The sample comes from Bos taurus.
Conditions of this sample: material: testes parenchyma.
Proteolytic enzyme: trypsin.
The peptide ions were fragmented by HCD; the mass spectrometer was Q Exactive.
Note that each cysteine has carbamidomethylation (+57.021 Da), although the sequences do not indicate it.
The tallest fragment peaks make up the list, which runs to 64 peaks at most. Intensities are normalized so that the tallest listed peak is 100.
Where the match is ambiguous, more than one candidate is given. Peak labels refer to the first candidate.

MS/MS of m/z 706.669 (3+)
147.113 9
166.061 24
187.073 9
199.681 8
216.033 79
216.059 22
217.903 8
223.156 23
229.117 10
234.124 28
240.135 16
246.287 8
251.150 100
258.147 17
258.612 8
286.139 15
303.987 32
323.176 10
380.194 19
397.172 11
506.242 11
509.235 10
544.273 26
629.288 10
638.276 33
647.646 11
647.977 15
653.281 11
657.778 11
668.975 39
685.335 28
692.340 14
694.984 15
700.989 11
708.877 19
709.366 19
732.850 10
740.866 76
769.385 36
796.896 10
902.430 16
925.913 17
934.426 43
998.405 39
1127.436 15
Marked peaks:
- y1, 147.113
- a2, 223.156
- b2, 251.150
- y2-H2O, 258.147
- b3, 380.194
- b4, 509.235
- y5, 544.273
- b5, 638.276
- y17+++, 668.975
- prec-CH4SO+++, 685.335
- y12++, 692.340
- prec-NH3+++, 700.989
- y13++, 740.866
- y7, 769.385
- y16-CH4SO++, 902.430
- y16-NH3++, 925.913
- y16++, 934.426
First choice: LHEEEPPQNM(ox)KPQPGNEK
Assignment confidence: 75%
Competing matches: LHEEEPP(ox)QNMKPQPGNEK [15%]
Taxon: Bos taurus; Observed mass: 2116.985 Da